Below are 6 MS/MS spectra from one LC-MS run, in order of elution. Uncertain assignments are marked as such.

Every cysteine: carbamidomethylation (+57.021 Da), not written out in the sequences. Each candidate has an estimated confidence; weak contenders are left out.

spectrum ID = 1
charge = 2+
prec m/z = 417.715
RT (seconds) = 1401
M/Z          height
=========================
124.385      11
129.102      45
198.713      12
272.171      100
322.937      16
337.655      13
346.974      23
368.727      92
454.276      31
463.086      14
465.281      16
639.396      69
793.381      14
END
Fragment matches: 272.171 [y2] | 368.727 [prec-H3PO4++] | 454.276 [y4-H3PO4] | 465.281 [b5-H3PO4]
Candidates, best first:
1) KGPS[+79.9663]LPR: fairly confident
Cleavages seen: 1 of 6
Protein's organism: Homo sapiens
Observed mass: 833.415 Da
Order not shown by the fragments: K1-L5, P6-R7

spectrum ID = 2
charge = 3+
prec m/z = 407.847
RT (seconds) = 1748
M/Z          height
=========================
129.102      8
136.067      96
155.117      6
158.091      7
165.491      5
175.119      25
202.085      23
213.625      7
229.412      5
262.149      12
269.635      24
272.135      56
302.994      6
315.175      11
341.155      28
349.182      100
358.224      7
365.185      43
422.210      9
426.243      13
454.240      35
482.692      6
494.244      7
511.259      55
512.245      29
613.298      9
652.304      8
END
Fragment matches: 158.091 [y1-NH3] | 175.119 [y1] | 262.149 [y2] | 272.135 [b2] | 341.155 [b3-H3PO4] | 349.182 [y3] | 454.240 [b4-H3PO4] | 511.259 [b5-H3PO4] | 512.245 [y4] | 613.298 [y5] | 652.304 [y6-H2O]
Candidates, best first:
1) RDS[+79.9663]LGTYSSR: confident
Cleavages seen: 6 of 9
Protein's organism: Homo sapiens
Observed mass: 1220.519 Da
Order not shown by the fragments: R1-D2, S3-G5

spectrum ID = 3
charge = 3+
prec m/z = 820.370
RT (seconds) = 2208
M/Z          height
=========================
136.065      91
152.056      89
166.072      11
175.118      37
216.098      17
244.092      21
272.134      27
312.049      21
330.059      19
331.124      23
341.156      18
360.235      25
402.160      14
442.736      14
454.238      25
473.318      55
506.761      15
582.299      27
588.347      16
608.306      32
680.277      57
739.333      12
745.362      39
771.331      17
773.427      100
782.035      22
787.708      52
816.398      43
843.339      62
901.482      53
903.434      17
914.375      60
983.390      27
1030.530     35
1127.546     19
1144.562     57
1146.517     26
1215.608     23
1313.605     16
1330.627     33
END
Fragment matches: 175.118 [y1] | 216.098 [internal SQ] | 244.092 [internal QD] | 272.134 [b2] | 331.124 [internal SQD] | 341.156 [b3-H3PO4] | 360.235 [y3] | 402.160 [internal ASQD] | 442.736 [y8-NH3++] | 454.238 [b4-H3PO4] | 473.318 [y4] | 506.761 [y9-H2O++] | 582.299 [b6-H3PO4] | 588.347 [y5] | 608.306 [y11++] | 680.277 [b6] | 745.362 [b7-H3PO4] | 773.427 [y7] | 787.708 [prec-H3PO4+++] | 816.398 [b8-H3PO4] | 843.339 [b7] | 901.482 [y8] | 903.434 [b9-H3PO4] | 914.375 [b8] | 983.390 [b9-H2O] | 1030.530 [y9] | 1127.546 [y10-NH3] | 1144.562 [y10] | 1146.517 [b11-H3PO4] | 1215.608 [y11] | 1313.605 [y12-NH3] | 1330.627 [y12]
Candidates, best first:
1) RDS[+79.9663]LGAYASQDANEQGQDLGKR: confident
Cleavages seen: 14 of 21
Protein's organism: Homo sapiens
Observed mass: 2458.088 Da
Order not shown by the fragments: R1-D2, S3-A6, S9-Q10, G16-Q17, G20-K21

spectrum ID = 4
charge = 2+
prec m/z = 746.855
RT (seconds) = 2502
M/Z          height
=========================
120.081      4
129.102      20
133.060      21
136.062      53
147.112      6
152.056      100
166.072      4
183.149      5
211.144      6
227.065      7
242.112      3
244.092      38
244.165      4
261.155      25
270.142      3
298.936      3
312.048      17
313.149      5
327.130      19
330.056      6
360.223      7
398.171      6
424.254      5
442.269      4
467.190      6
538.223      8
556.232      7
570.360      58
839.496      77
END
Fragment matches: 129.102 [y1-H2O] | 147.112 [y1] | 183.149 [internal PL-CO] | 211.144 [internal PL] | 227.065 [b2-NH3] | 244.092 [b2] | 261.155 [y2] | 270.142 [internal PAT] | 327.130 [b3-H2O] | 360.223 [y3] | 398.171 [b4-H2O] | 424.254 [internal PLVN] | 556.232 [b6-H3PO4] | 570.360 [y5] | 839.496 [y8]
Candidates, best first:
1) DQTAS[+79.9663]APATPLVNK: tentative
2) DQT[+79.9663]ASAPATPLVNK: doubtful
Protein's organism: Homo sapiens
Observed mass: 1491.695 Da

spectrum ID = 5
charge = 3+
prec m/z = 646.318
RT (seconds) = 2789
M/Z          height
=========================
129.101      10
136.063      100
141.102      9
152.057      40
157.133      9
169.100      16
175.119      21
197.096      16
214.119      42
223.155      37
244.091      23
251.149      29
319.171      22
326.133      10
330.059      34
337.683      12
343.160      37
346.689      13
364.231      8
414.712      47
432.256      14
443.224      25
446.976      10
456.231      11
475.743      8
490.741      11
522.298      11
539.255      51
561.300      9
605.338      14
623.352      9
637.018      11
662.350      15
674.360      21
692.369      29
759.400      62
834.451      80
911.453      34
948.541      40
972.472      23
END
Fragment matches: 175.119 [y1] | 223.155 [a2] | 251.149 [b2] | 319.171 [y3] | 346.689 [b7-H3PO4++] | 364.231 [b3] | 414.712 [y8-H2O++] | 432.256 [y4] | 443.224 [b8-H2O++] | 522.298 [b5] | 561.300 [y5] | 605.338 [b6-H2O] | 623.352 [b6] | 662.350 [y6] | 692.369 [b7-H3PO4] | 759.400 [y7] | 972.472 [b9-H2O]
Candidates, best first:
1) HIISATS[+79.9663]LSTSPTELGSR: tentative
2) HIISATSLSTS[+79.9663]PTELGSR: doubtful
3) HIISATSLS[+79.9663]TSPTELGSR: doubtful
Protein's organism: Homo sapiens
Observed mass: 1935.932 Da

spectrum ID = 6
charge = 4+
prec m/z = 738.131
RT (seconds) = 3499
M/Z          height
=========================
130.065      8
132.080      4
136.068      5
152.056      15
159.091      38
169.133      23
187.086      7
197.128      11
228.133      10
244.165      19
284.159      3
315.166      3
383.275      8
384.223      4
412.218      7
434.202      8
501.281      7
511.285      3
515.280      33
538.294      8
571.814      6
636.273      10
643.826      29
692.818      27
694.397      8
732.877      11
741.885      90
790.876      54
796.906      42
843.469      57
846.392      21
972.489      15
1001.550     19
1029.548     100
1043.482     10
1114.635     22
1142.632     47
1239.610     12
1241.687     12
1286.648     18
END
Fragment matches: 159.091 [Imm-W] | 169.133 [internal PV-CO] | 197.128 [internal PV] | 228.133 [internal VQ] | 244.165 [y2] | 284.159 [internal PVS] | 315.166 [internal VSGA] | 383.275 [b3] | 384.223 [y4-H3PO4] | 412.218 [internal QPVS] | 511.285 [internal PVSGAV] | 515.280 [b8++] | 538.294 [y6-H3PO4] | 571.814 [b9++] | 636.273 [y6] | 643.826 [y13-H3PO4++] | 692.818 [y13++] | 694.397 [y7-H3PO4] | 741.885 [y15-H3PO4++] | 790.876 [y15++] | 843.469 [b7] | 846.392 [y16-NH3++] | 972.489 [y9-H3PO4] | 1001.550 [a8] | 1029.548 [b8] | 1114.635 [a9] | 1142.632 [b9] | 1241.687 [b10] | 1286.648 [y13-H3PO4]
Candidates, best first:
1) LIRPEYAWIVQPVSGAVYDRPGAS[+79.9663]PK: fairly confident
Cleavages seen: 9 of 25
Protein's organism: Homo sapiens
Observed mass: 2948.495 Da
Order not shown by the fragments: L1-R3, P4-A7, P12-V13, S14-R20, P21-S24, P25-K26

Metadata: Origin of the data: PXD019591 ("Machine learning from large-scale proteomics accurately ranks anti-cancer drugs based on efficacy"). Taxonomy: Homo sapiens. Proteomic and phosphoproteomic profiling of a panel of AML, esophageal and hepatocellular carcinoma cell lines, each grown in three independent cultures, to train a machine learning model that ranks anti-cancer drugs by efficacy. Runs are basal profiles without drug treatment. Proteolytic enzyme: trypsin. Mass spectrometer used: Q Exactive Plus.